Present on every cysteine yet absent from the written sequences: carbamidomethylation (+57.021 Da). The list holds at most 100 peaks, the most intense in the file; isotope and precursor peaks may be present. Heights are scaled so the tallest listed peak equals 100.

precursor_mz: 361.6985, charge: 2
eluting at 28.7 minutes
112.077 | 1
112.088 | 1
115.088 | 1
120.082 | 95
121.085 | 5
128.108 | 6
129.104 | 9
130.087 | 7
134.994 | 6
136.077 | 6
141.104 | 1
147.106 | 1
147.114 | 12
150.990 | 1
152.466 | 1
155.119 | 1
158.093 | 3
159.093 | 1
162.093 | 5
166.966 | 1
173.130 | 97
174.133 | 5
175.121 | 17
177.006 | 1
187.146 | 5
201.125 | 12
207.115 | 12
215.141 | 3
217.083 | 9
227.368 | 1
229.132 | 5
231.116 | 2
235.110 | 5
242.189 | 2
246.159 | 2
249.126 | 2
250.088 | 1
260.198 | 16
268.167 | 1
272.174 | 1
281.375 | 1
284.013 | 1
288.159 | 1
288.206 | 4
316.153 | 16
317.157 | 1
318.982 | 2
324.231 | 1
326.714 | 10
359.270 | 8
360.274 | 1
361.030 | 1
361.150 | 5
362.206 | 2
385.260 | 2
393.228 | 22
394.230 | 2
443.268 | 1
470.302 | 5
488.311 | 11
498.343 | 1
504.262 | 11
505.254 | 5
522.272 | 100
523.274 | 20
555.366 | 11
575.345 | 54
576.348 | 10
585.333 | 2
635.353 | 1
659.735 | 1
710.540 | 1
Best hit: SIEFAR
Estimated confidence: 0.98
Calculated monoisotopic mass: 721.3759 Da
Error: +9.1 ppm
Explained intensity: 59%
Bonds covered: 5 of 5
From protein: Retinoblastoma-binding protein 5 (RBBP5, Q15291)
Residues: 203-208
Protein's organism: Homo sapiens
Neutral mass: 721.382 Da
Order taken from the database: none
Identified fragments: 112.088 = R-NH3 immonium; 120.082 = F immonium; 121.085 = F immonium isotope; 158.093 = y1-NH3; 173.130 = a2; 174.133 = a2 isotope; 175.121 = y1; 201.125 = b2; 229.132 = y2-NH3; 246.159 = y2; 393.228 = y3; 394.230 = y3 isotope; 504.262 = y4-H2O; 522.272 = y4; 523.274 = y4 isotope; 635.353 = y5

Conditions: Sample origin: Homo sapiens. For digestion, trypsin was used. Fragmentation = HCD.